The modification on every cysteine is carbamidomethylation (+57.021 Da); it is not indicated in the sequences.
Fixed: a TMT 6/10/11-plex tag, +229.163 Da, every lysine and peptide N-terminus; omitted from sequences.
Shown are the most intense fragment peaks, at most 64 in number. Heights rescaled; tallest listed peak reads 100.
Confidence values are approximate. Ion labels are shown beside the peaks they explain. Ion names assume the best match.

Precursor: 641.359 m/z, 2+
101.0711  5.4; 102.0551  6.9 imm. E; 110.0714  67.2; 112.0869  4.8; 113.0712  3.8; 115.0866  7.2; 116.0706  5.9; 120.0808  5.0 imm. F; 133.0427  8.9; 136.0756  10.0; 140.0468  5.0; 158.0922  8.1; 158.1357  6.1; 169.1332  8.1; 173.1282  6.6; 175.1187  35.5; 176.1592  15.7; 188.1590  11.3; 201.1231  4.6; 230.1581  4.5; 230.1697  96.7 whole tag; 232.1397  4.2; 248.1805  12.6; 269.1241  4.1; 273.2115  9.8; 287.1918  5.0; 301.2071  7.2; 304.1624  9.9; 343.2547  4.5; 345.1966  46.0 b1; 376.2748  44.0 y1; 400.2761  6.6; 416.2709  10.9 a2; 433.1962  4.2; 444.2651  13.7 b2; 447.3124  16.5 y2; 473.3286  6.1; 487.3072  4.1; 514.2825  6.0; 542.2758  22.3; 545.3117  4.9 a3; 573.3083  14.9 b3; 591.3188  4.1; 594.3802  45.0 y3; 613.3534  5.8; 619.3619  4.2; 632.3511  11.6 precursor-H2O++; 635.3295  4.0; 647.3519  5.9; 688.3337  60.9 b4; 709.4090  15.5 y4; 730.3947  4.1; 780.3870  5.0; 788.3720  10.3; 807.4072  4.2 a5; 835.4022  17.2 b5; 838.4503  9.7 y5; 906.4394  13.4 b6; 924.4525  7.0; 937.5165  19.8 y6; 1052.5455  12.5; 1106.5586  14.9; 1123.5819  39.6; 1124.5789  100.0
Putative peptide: DVEDFAK
Match probability: 99%
PTMs: only the fixed ones
Share of listed intensity explained: 46%
Bonds covered: 6 of 6
From protein: Actin-interacting protein 1 (NEMVEDRAFT_v1g164461, A7RZB4)
Organism: Nematostella vectensis
Neutral mass: 1280.703 Da
Residues the ladder does not order: none

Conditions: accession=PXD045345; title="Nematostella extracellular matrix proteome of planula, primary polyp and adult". Organism of origin: Nematostella vectensis. The sample: material: decellularized mesoglea (extracellular matrix). The digestion used trypsin. The data come from Q Exactive.